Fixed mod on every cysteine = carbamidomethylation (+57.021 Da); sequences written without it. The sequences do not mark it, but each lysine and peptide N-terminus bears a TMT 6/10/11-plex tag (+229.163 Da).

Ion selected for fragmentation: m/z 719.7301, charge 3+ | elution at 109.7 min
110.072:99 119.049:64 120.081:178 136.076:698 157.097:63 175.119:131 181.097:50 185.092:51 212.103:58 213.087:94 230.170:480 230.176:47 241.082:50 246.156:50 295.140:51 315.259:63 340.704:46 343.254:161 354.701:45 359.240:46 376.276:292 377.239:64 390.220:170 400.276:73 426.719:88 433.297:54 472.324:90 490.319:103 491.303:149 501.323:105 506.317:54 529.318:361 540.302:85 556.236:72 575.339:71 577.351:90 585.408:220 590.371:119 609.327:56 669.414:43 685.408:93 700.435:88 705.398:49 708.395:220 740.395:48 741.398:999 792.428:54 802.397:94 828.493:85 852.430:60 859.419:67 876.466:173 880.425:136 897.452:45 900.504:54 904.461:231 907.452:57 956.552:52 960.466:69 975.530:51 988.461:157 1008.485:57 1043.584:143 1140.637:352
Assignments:
175.119,y1
246.156,y2
359.240,y3
472.324,y4
585.408,y5
700.435,y6
828.493,y7
956.552,y8
1043.584,y9
1140.637,y10
343.254,b1
400.276,b2
529.318,b3
741.398,b5
904.461,b6
315.259,a1
501.323,a3
876.466,a6
157.097,int(PS-CO)
185.092,int(PS)
213.087,int(PD)
556.236,int(PSQQD)
136.076,imm Y
230.170,intact tag
Peptide matches:
1. LGEPDYIPSQQDILLAR: 0.99
PTMs: only the fixed ones
Elemental formula: C94[13C]4H158N23[15N]O30
Calculated monoisotopic mass: 2156.1680 Da
Intensity explained: 59%
Backbone bonds with an ion: 15 of 16
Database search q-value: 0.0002
Protein match: Guanine nucleotide-binding protein subunit alpha-13 (GNA13, Q14344)
Protein positions: 184-200
Protein's organism: Homo sapiens
Precursor neutral mass: 2156.168 Da
Stretches of unproven order: P4-D5

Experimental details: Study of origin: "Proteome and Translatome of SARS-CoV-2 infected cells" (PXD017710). This one is from Homo sapiens. Proteins were cut into peptides with trypsin. The measurements used Q Exactive HF as the mass spectrometer and HCD for fragmentation.